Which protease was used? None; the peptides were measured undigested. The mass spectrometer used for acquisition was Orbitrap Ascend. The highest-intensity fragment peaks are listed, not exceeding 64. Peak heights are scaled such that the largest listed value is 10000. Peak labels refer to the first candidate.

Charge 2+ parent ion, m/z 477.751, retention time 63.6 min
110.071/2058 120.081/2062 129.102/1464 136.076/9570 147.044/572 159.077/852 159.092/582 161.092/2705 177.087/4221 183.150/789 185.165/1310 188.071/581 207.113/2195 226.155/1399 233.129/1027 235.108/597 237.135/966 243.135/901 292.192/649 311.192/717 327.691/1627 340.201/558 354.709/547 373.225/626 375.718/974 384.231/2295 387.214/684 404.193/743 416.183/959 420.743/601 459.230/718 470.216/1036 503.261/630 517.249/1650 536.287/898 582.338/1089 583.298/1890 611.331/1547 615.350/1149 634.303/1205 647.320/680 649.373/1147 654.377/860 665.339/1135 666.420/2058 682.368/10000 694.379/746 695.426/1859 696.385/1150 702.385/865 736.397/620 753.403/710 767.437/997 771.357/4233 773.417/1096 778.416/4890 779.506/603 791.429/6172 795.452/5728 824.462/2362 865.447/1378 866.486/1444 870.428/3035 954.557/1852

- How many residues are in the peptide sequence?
  Residues: 8.

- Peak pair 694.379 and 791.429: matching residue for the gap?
  The interval measures 97.050 and matches proline (P), residue mass 97.053.

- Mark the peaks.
  177.087 y2, 694.379 y6, 791.429 y7, 536.287 b4, 649.373 b5, 778.416 b6, 865.447 b7, 159.077 y2-H2O, 773.417 y7-H2O, 387.214 y7-H2O++, 233.129 a2, 373.225 internal PKF, 615.350 internal PKFIE, 702.385 internal PKFIES, 120.081 immonium F, 136.076 immonium Y

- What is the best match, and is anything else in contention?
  {"YPKFIESA": "confident"}

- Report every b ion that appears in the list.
  b4, b5, b6 and b7.

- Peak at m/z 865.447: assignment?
  The ion b7 gives the peak at m/z 865.447; it corresponds to the first 7 residues (YPKFIES), charge 1+.

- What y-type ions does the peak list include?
  y2, y6 and y7.

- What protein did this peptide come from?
  N-chimaerin (CHN1, P15882), residues 360 to 367.